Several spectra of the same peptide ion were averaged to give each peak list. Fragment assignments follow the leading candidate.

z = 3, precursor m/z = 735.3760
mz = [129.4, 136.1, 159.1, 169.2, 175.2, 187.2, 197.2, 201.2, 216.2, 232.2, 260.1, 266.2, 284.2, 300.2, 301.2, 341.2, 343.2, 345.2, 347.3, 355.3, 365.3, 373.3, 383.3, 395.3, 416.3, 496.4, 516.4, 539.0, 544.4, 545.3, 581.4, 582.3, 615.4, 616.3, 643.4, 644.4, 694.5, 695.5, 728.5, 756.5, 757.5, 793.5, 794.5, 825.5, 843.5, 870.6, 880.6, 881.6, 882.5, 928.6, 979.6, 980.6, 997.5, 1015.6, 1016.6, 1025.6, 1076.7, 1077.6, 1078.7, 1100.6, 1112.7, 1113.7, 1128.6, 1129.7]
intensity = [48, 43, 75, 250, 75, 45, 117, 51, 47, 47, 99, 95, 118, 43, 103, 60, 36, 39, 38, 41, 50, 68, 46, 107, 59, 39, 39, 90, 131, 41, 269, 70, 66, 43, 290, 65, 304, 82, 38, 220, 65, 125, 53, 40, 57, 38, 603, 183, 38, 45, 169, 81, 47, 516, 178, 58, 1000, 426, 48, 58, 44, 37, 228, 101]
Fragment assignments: [(175.2, "y1 +R"), (232.2, "y2 +G"), (395.3, "y3 +Y"), (581.4, "y4 +W"), (694.5, "y5 +L"), (793.5, "y6 +V"), (880.6, "y7 +S"), (979.6, "y8 +V"), (1076.7, "y9 +P"), (539.0, "y9++"), (301.2, "b2 +YH"), (416.3, "b3 +D"), (544.4, "b5 +GA"), (643.4, "b6 +V"), (756.5, "b7 +L"), (843.5, "b8 +S"), (1128.6, "b11 +GDI"), (284.2, "b2-NH3"), (825.5, "b8-H2O"), (997.5, "b10-H2O"), (516.4, "a5"), (615.4, "a6"), (728.5, "a7"), (1015.6, "b10 or b19++"), (159.1, "immonium W"), (545.3, "b5 isotope"), (582.3, "y4 isotope"), (644.4, "b6 isotope"), (695.5, "y5 isotope"), (757.5, "b7 isotope"), (794.5, "y6 isotope"), (881.6, "y7 isotope"), (980.6, "y8 isotope"), (1077.6, "y9 isotope"), (1129.7, "b11 isotope")]
Best match: YHDGAVLSGDIPVSVLWYGR
ID confidence: 99%
Other candidates: nothing close
Mods: none; Chemical formula: C102H150N26O29; Theoretical neutral mass: 2203.1062 Da; Bond coverage: 15 of 19; Residues whose order the peaks leave open: Y1-H2, G4-A5, G9-I11

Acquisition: The biological source of the sample is Zea mays. The fragmentation method was HCD. Fragments were measured at unit resolution, so match them within 0.5 m/z.